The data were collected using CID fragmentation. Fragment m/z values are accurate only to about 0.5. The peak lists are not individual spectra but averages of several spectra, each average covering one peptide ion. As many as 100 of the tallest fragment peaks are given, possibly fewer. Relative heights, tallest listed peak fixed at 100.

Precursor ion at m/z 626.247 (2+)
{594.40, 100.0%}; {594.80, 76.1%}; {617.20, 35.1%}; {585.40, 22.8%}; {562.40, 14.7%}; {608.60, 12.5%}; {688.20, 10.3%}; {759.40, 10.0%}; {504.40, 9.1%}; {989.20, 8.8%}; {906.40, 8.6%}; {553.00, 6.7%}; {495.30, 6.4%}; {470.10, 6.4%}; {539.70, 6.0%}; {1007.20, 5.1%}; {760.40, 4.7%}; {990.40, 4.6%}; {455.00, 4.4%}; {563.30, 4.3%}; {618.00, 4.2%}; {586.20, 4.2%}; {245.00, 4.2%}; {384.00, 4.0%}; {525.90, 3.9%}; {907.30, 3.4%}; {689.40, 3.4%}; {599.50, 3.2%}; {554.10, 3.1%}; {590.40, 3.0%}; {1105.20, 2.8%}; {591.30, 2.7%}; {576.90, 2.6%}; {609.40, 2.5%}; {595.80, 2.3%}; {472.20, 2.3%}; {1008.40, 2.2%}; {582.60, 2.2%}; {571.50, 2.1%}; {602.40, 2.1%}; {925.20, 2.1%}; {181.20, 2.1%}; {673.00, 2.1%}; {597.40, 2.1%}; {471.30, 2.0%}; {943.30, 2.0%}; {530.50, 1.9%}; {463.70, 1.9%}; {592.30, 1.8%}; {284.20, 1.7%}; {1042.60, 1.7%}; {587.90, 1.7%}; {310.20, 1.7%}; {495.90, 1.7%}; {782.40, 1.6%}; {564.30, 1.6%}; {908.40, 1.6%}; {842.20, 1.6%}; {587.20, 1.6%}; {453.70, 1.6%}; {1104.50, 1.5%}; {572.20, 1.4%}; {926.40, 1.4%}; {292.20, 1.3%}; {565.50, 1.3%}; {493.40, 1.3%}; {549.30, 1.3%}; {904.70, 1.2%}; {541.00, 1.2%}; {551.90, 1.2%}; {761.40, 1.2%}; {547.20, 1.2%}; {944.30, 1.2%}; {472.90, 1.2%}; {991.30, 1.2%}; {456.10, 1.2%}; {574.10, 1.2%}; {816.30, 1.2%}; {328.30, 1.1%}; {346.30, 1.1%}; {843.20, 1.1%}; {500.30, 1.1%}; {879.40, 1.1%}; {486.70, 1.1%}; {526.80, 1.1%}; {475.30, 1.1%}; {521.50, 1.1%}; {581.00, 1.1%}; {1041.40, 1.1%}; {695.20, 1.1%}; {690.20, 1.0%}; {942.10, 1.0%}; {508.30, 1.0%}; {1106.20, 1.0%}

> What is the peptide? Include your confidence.
M(ox)PTM(ox)AAM(ox)C(cam)YK - firm

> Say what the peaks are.
245.00 → b2
470.10 → y3
471.30 → y3 M+1
504.40 → y8++
688.20 → y5
759.40 → y6
760.40 → y6 M+1
906.40 → y7
907.30 → y7 M+1
1105.20 → b9
1106.20 → b9 M+1

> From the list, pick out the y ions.
y3, y5, y6, y7 and y8.

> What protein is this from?
Citrate synthase (gltA, P0ABH7), residues 169 to 178.

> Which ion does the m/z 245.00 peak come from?
m/z 245.00 is b2: the first 2 residues (MP), charge 1+.

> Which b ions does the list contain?
b2 and b9.